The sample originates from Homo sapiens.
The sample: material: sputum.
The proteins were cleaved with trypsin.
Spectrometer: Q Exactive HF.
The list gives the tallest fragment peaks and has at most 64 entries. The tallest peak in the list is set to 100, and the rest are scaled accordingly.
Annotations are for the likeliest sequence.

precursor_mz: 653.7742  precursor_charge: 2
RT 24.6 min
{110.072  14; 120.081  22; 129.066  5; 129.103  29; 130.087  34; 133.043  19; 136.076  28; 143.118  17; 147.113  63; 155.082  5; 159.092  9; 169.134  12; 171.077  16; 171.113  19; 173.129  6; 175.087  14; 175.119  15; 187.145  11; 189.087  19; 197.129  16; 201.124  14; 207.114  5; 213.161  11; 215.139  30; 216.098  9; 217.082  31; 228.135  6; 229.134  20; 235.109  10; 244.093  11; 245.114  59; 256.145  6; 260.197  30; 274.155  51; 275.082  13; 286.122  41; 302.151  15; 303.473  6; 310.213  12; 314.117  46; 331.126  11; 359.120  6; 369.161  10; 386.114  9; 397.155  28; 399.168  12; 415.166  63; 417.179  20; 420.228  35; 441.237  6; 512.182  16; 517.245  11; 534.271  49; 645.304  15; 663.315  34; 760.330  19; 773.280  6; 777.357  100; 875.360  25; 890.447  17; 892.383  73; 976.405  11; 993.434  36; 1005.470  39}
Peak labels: 147.113 = y1+; 260.197 = y2+; 420.228 = y3+; 534.271 = y4+; 663.315 = y5+; 777.357 = y6+; 892.383 = y7+; 993.434 = y8+; 314.117 = b3+; 415.166 = b4+; 773.280 = b7+; 129.103 = y1-H2O+; 130.087 = y1-NH3+; 517.245 = y4-NH3+; 645.304 = y5-H2O+; 760.330 = y6-NH3+; 875.360 = y7-NH3+; 976.405 = y8-NH3+; 397.155 = b4-H2O+; 512.182 = b5-H2O+; 286.122 = a3+; 143.118 = int(GL-CO); 171.113 = int(GL); 187.145 = int(LT-CO); 189.087 = int(TD-CO); 197.129 = int(LT-H2O); 215.139 = int(LT); 216.098 = int(NE-CO); 217.082 = int(TD); 244.093 = int(NE); 275.082 = int(NC(+57.02)); 331.126 = int(TDN); 359.120 = int(DNE); 133.043 = imm(C(cam))
First choice: C(+39.99)GLTDNENC(+57.02)LK [likely]